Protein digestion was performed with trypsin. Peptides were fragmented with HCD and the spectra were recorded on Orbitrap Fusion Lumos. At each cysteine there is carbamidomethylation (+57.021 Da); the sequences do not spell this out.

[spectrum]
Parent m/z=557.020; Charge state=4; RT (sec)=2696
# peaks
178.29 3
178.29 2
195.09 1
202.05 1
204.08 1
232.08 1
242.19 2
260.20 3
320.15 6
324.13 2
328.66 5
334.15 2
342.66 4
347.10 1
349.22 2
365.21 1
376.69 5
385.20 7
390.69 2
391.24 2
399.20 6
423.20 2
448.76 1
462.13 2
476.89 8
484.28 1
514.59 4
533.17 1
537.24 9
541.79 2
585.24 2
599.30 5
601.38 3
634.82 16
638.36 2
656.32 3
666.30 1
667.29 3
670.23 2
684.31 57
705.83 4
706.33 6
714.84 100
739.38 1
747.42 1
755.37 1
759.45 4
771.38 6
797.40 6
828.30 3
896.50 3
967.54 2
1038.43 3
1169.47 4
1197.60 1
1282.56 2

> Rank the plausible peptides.
GHEVNFICADDAHGTPIMLK (prob. 99%)

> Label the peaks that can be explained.
195.09 b2 | 204.08 int CA-CO | 232.08 int CA | 242.19 y2-H2O | 260.20 y2 | 324.13 b3 | 334.15 b6-NH3++ | 342.66 b6++ | 347.10 int CAD | 390.69 b7-NH3++ | 391.24 y3 | 399.20 b7++ | 423.20 b4 | 448.76 y8++ | 462.13 int CADD | 476.89 y13+++ | 484.28 y9++ | 514.59 y14+++ | 537.24 b5 | 541.79 y10++ | 599.30 y11++ | 601.38 y5 | 634.82 y12++ | 656.32 a6 | 666.30 b6-H2O | 667.29 b6-NH3 | 684.31 b6 | 705.83 y13-H2O++ | 706.33 y13-NH3++ | 714.84 y13++ | 759.45 y7 | 771.38 y14++ | 797.40 b7 | 896.50 y8 | 967.54 y9 | 1197.60 y11

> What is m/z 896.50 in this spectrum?
Ion y8 is the peak at m/z 896.50: the last 8 residues (HGTPIMLK), charge 1+.

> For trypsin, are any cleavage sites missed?
No site was missed.

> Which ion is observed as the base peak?
The peak at m/z 714.84 belongs to y13++, i.e. the last 13 residues (CADDAHGTPIMLK), charge 2+.

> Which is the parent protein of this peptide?
Methionine--tRNA ligase (metG, Q8X7E7), residues 43 to 62.